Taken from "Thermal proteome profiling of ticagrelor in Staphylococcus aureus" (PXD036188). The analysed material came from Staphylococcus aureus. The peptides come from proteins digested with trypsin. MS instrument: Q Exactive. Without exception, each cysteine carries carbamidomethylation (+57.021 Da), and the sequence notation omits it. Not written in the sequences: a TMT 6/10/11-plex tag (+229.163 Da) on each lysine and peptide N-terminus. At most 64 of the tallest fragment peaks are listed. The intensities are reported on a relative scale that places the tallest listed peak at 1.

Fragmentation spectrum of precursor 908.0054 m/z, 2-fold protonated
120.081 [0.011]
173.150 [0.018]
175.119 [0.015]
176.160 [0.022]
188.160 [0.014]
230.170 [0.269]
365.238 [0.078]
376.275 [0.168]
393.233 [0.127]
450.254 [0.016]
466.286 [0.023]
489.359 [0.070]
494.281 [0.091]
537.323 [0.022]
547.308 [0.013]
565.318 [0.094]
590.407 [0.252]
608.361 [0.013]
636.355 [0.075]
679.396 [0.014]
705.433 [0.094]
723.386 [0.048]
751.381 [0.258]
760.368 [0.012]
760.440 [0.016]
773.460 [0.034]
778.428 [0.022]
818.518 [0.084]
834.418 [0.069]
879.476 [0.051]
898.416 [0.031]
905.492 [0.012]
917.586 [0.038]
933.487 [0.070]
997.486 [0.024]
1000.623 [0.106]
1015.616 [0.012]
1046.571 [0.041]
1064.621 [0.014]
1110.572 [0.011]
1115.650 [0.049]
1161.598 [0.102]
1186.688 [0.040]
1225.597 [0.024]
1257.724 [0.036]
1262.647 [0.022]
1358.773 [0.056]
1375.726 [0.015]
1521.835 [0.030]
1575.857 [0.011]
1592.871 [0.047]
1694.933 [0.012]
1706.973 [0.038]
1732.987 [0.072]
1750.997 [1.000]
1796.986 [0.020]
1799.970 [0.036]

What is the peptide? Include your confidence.
YTAADM(ox)VIDTLK [0.99]

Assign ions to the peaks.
{"230.170": "intact tag", "365.238": "a1", "376.275": "y1", "393.233": "b1", "466.286": "a2", "489.359": "y2", "494.281": "b2", "537.323": "a3", "547.308": "b3-H2O", "565.318": "b3", "590.407": "y3", "608.361": "a4", "636.355": "b4", "705.433": "y4", "723.386": "a5", "751.381": "b5", "818.518": "y5", "834.418": "b6-CH4SO", "898.416": "b6", "917.586": "y6", "933.487": "b7-CH4SO", "997.486": "b7", "1000.623": "y7-CH4SO", "1046.571": "b8-CH4SO", "1064.621": "y7", "1110.572": "b8", "1115.650": "y8-CH4SO", "1161.598": "b9-CH4SO", "1186.688": "y9-CH4SO", "1225.597": "b9", "1257.724": "y10-CH4SO", "1262.647": "b10-CH4SO", "1358.773": "y11-CH4SO", "1375.726": "b11-CH4SO"}

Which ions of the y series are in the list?
y1, y2, y3, y4, y5, y6 and y7.

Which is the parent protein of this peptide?
Acetolactate synthase AlsS (alsS, A0A641A735), residues 6 to 17 (shared; other genes: 3).